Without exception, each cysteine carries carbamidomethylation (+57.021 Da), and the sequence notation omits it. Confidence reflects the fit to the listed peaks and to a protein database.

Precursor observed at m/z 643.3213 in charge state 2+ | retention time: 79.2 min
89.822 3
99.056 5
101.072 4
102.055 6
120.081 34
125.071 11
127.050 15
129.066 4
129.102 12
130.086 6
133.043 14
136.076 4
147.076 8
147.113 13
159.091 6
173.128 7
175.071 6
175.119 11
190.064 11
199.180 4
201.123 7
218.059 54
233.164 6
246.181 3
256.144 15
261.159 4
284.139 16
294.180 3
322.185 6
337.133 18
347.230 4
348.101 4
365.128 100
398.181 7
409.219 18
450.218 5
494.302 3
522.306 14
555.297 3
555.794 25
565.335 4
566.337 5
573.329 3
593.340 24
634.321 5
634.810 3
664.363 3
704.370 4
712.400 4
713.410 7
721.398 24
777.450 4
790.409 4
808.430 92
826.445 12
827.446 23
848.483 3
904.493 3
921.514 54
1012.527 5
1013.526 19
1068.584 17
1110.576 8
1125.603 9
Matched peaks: 175.119 -> y1 +R, 322.185 -> y2 +F, 409.219 -> y3 +S, 522.306 -> y4 +L, 593.340 -> y5 +A, 721.398 -> y6 +Q, 808.430 -> y7 +S, 921.514 -> y8 +L, 1068.584 -> y9 +F, 1125.603 -> y10 +G, 218.059 -> b2 +CG, 365.128 -> b3 +F, 704.370 -> y6-17, 904.493 -> y8-17, 133.043 -> a1, 190.064 -> a2, 337.133 -> a3, 634.321 -> precursor-18^2, 634.810 -> precursor-17^2, 173.128 -> int LS-28, 201.123 -> int LS, 233.164 -> int FL-28, 261.159 -> int FL, 101.072 -> Q immonium, 120.081 -> F immonium
Candidates: {"CGFLSQALSFR": "99%"}
Elemental formula: C57H88N16O16S
Theoretical neutral mass: 1284.6285 Da
Cleavages seen: 10 of 10
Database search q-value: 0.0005
Source protein: Disks large homolog 4 (DLG4, P78352)
Protein positions: 445-455
Organism: Homo sapiens
Termini: one end was not made by the enzyme

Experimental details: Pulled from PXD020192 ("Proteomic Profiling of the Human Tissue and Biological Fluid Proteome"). This one is from Homo sapiens. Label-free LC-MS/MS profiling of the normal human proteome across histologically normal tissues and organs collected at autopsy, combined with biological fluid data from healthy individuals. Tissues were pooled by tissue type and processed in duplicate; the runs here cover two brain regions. For digestion, trypsin was used. Instrument: Q Exactive HF (fragmentation by HCD).